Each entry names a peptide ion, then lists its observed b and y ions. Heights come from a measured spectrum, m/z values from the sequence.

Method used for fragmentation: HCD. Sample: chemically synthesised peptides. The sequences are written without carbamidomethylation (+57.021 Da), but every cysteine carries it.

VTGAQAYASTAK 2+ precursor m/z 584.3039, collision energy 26
147.113 <4%> (y1),
201.123 <68%> (b2),
218.150 <4%> (y2),
258.145 <10%> (b3),
319.198 <5%> (y3),
320.669 <1%> (y6 2+),
329.182 <21%> (b4),
356.187 <1%> (y7 2+),
406.230 <13%> (y4),
420.217 <11%> (y8 2+),
455.735 <5%> (y9 2+),
457.241 <11%> (b5),
477.267 <19%> (y5),
484.246 <7%> (y10 2+),
528.278 <7%> (b6),
534.770 <63%> (y11 2+),
640.330 <39%> (y6),
691.341 <2%> (b7),
711.367 <54%> (y7),
762.378 <2%> (b8),
839.426 <44%> (y8),
849.410 <1%> (b9),
910.463 <12%> (y9),
950.458 <3%> (b10),
967.484 <100%> (y10),
1068.532 <16%> (y11)

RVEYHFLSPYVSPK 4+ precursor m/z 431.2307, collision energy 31
147.113 <48%> (y1),
229.119 <3%> (b5 3+),
244.166 <63%> (y2),
331.198 <53%> (y3),
343.174 <50%> (b5 2+),
345.695 <8%> (y6 2+),
385.219 <4%> (b3),
416.709 <56%> (b6 2+),
430.266 <41%> (y4),
473.251 <34%> (b7 2+),
516.767 <100%> (b8 2+),
548.283 <12%> (b4),
565.293 <13%> (b9 2+),
593.329 <14%> (y5),
646.825 <4%> (b10 2+),
685.342 <33%> (b5),
690.382 <8%> (y6),
832.410 <9%> (b6),
945.494 <4%> (b7),
1032.526 <3%> (b8)

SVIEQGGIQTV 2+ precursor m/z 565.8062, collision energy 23
118.086 <25%> (y1),
187.108 <47%> (b2),
219.134 <100%> (y2),
300.192 <41%> (b3),
347.193 <15%> (y3),
429.234 <23%> (b4),
557.293 <50%> (b5),
574.320 <15%> (y6),
614.314 <7%> (b6),
671.336 <20%> (b7),
702.378 <17%> (y7),
784.420 <27%> (b8),
831.421 <12%> (y8),
912.479 <35%> (b9),
944.505 <9%> (y9),
1013.526 <20%> (b10)

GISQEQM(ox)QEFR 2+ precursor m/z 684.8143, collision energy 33
171.113 <60%> (b2),
175.119 <55%> (y1),
258.145 <17%> (b3),
322.187 <99%> (y2),
386.203 <7%> (b4),
427.695 <5%> (y6 2+),
451.230 <51%> (y3),
515.246 <19%> (b5),
579.289 <64%> (y4),
599.761 <5%> (y9 2+),
726.324 <63%> (y5),
854.383 <72%> (y6),
983.425 <100%> (y7),
1111.484 <16%> (y8),
1198.516 <41%> (y9)

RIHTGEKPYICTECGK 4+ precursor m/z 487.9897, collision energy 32
147.113 <14%> (y1),
204.129 <40%> (b3 2+),
204.134 <40%> (y2),
254.653 <13%> (b4 2+),
270.192 <15%> (b2),
283.164 <4%> (b5 2+),
297.631 <5%> (y5 2+),
347.685 <4%> (b6 2+),
364.165 <45%> (y3),
377.647 <5%> (y6 2+),
399.224 <10%> (b10 3+),
407.251 <54%> (b3),
411.733 <13%> (b7 2+),
460.259 <6%> (b8 2+),
493.208 <28%> (y4),
541.791 <24%> (b9 2+),
594.255 <70%> (y5),
598.333 <12%> (b10 2+),
694.363 <13%> (b6),
721.326 <9%> (y12 2+),
728.872 <4%> (b12 2+),
754.286 <100%> (y6),
771.850 <8%> (y13 2+),
822.458 <7%> (b7),
867.370 <18%> (y7),
1127.486 <19%> (y9)

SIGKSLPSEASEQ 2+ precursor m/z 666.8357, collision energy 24
147.076 <100%> (y1),
201.123 <22%> (b2),
258.145 <2%> (b3),
276.119 <23%> (y2),
363.151 <26%> (y3),
386.240 <12%> (b4),
434.188 <17%> (y4),
450.245 <8%> (b9 2+),
473.272 <6%> (b5),
485.764 <13%> (b10 2+),
529.280 <8%> (b11 2+),
563.231 <5%> (y5),
566.778 <9%> (y11 2+),
586.356 <83%> (b6),
593.801 <7%> (b12 2+),
623.320 <1%> (y12 2+),
650.263 <5%> (y6),
683.409 <6%> (b7),
747.316 <81%> (y7),
860.400 <3%> (y8),
899.483 <16%> (b9),
947.432 <2%> (y9),
970.520 <26%> (b10),
1057.552 <20%> (b11),
1075.527 <1%> (y10),
1132.548 <22%> (y11),
1186.595 <37%> (b12)

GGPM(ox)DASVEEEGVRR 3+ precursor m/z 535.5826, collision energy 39
115.050 <3%> (b2),
175.119 <26%> (y1),
212.103 <16%> (b3),
215.648 <1%> (y3 2+),
244.159 <14%> (y4 2+),
308.680 <17%> (y5 2+),
331.220 <3%> (y2),
359.138 <4%> (b4),
373.201 <19%> (y6 2+),
430.288 <1%> (y3),
437.723 <10%> (y7 2+),
474.165 <1%> (b5),
487.257 <11%> (y8 2+),
487.310 <6%> (y4),
530.773 <46%> (y9 2+),
566.291 <93%> (y10 2+),
616.353 <5%> (y5),
623.805 <100%> (y11 2+),
697.322 <28%> (y12 2+),
745.395 <3%> (y6),
745.849 <2%> (y13 2+),
874.438 <4%> (y7),
973.506 <1%> (y8),
1060.538 <1%> (y9)

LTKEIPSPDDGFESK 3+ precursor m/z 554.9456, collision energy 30
147.113 <6%> (y1),
215.139 <9%> (b2),
234.145 <24%> (y2),
341.710 <10%> (b6 2+),
343.234 <6%> (b3),
363.187 <5%> (y3),
385.226 <3%> (b7 2+),
447.696 <100%> (y8 2+),
472.277 <28%> (b4),
491.212 <2%> (y9 2+),
510.256 <4%> (y4),
539.738 <9%> (y10 2+),
567.277 <23%> (y5),
585.361 <43%> (b5),
682.304 <34%> (y6),
682.413 <1%> (b6),
724.849 <6%> (y13 2+),
769.445 <21%> (b7),
775.373 <6%> (y14 2+),
797.331 <45%> (y7),
894.384 <83%> (y8),
981.416 <15%> (y9),
1078.469 <14%> (y10)

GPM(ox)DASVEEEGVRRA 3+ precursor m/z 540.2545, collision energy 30
155.081 <11%> (b2),
246.156 <2%> (y2),
279.677 <4%> (y5 2+),
302.117 <4%> (b3),
344.198 <5%> (y6 2+),
408.720 <7%> (y7 2+),
417.144 <7%> (b4),
473.241 <6%> (y8 2+),
488.181 <5%> (b5),
522.775 <12%> (y9 2+),
566.291 <54%> (y10 2+),
601.810 <49%> (y11 2+),
659.323 <100%> (y12 2+),
732.841 <70%> (y13 2+)